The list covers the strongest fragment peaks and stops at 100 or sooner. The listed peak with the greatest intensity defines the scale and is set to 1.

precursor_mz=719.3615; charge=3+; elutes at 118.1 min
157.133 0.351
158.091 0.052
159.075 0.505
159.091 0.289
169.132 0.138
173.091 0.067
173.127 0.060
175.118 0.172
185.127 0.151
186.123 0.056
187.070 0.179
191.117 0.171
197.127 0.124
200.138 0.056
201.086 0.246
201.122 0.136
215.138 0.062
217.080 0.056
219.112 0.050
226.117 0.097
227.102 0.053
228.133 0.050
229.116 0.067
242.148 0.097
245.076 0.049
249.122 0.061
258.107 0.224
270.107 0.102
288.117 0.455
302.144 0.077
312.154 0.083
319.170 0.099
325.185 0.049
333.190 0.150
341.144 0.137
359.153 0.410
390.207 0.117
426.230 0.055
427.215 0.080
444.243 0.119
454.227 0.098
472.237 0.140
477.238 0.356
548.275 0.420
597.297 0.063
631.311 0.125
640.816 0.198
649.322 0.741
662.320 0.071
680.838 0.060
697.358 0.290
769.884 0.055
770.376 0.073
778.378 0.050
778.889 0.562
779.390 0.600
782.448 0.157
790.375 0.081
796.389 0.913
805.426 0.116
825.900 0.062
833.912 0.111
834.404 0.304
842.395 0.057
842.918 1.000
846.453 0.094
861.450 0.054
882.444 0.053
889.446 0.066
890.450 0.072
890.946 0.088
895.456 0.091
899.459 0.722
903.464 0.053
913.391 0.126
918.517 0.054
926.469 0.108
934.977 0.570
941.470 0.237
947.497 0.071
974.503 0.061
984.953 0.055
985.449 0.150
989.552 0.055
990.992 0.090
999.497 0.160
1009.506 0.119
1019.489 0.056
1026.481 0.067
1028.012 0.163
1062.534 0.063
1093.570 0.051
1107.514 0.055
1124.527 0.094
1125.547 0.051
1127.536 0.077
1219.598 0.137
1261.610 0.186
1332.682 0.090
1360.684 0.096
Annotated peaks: y1 +R 175.118; y3 +GS 319.170; y4 +A 390.207; y5 +S 477.238; y6 +A 548.275; y7 +T 649.322; y8 +F 796.389; y9 +V 895.456; y10 +N 1009.506; y11 +D 1124.527; y12 2+ +R 640.816; y13 2+ +L 697.358; y14 2+ +Y 778.889; y15 2+ +Q 842.918; y16 2+ +L 899.459; y17 2+ +A 934.977; y18 2+ +E 999.497; y19 2+ +G 1028.012; b2 +TG 159.075; b3 +E 288.117; b4 +A 359.153; b5 +L 472.237; b11 1261.610; b11 2+ 631.311; b12 +V 1360.684; b12 2+ 680.838; y1-NH3 158.091; y3-NH3 302.144; y8-H2O 778.378; y14-H2O 2+ 769.884; y14-NH3 2+ 770.376; y15-H2O 2+ 833.912; y15-NH3 2+ 834.404; y16-H2O 2+ 890.450; y16-NH3 2+ 890.946; y17-NH3 2+ 926.469; y18-NH3 2+ 990.992; y19-NH3 2+ 1019.489; b3-H2O 270.107; b4-H2O 341.144; b5-H2O 454.227; a5 444.243; a12 1332.682; internal AL-CO 157.133; internal TA 173.091; internal AL 185.127; internal GE 187.070; internal EA 201.086; internal LQ 242.148; internal FT 249.122; internal GEA 258.107; y14 2+ isotope 779.390
Top candidate: TGEALQYLRDNVFTASAGSR
Posterior probability: 99%
Modifications: none
Elemental formula: C92H146N28O32
Calculated monoisotopic mass: 2155.0658 Da
Error: -1.4 ppm
Share of listed intensity explained: 75%
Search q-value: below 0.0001

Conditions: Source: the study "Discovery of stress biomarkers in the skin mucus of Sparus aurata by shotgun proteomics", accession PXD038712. The sample material stems from Sparus aurata. Recorded for this sample: material: skin mucus; treatment: hypoxia. Protease: trypsin. Instrument used: Q Exactive.